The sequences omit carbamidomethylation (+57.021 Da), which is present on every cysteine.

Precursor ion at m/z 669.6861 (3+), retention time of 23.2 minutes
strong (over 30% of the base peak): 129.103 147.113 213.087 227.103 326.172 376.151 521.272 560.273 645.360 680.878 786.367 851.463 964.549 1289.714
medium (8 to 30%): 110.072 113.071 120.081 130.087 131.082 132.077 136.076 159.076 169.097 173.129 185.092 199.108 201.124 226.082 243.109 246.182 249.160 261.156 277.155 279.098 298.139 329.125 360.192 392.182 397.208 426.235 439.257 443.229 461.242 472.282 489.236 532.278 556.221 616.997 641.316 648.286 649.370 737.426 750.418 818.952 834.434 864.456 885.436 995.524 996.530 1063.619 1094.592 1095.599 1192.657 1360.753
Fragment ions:
m/z 147.113: y1 +K
m/z 261.156: y2 +N
m/z 131.082: y2++
m/z 521.272: y4 +PY
m/z 649.370: y5 +K
m/z 750.418: y6 +T
m/z 851.463: y7 +T
m/z 426.235: y7++
m/z 964.549: y8 +I
m/z 1063.619: y9 +V
m/z 1192.657: y10 +E
m/z 1289.714: y11 +P
m/z 645.360: y11++
m/z 1360.753: y12 +A
m/z 680.878: y12++
m/z 737.426: y13++ +I
m/z 818.952: y14++ +Y
m/z 616.997: y16+++ +PD
m/z 159.076: b2 +GT
m/z 129.103: y1-H2O
m/z 130.087: y1-NH3
m/z 834.434: y7-NH3
m/z 169.097: int. AP
m/z 185.092: int. PD-CO
m/z 199.108: int. TP
m/z 213.087: int. PD
m/z 227.103: int. PE
m/z 249.160: int. YI-CO
m/z 277.155: int. YI
m/z 279.098: int. DY
m/z 298.139: int. APE
m/z 326.172: int. PEV
m/z 376.151: int. PDY
m/z 392.182: int. DYI
m/z 397.208: int. APEV
m/z 439.257: int. PEVI
m/z 489.236: int. PDYI
m/z 560.273: int. PDYIA
m/z 136.076: Y immonium
Match: GTPDYIAPEVITTKPYNK (0.99)
Modifications: none
Calculated monoisotopic mass: 2006.0361 Da
Explained intensity: 74%
Protein match: cAMP-dependent protein kinase type 2 (TPK2, P06245)
Residues: 227-244
Species: Saccharomyces cerevisiae
Precursor neutral mass: 2006.036 Da
Termini: one end was not made by the enzyme
Residues the ladder does not order: G1-T2, P3-D4, P15-Y16

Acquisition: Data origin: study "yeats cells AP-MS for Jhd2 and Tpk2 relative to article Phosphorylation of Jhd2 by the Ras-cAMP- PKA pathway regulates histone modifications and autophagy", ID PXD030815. Source species: Saccharomyces cerevisiae. Experimental condition: material: affinity-purified protein complexes from cell lysate; medium: YPD rich medium; time: grown to OD600 1.0; extract: anti-FLAG or IgG bead affinity purification, on-bead trypsin digest. Digestion was done with trypsin. The instrument in this experiment was Q Exactive HF; ions were fragmented by HCD.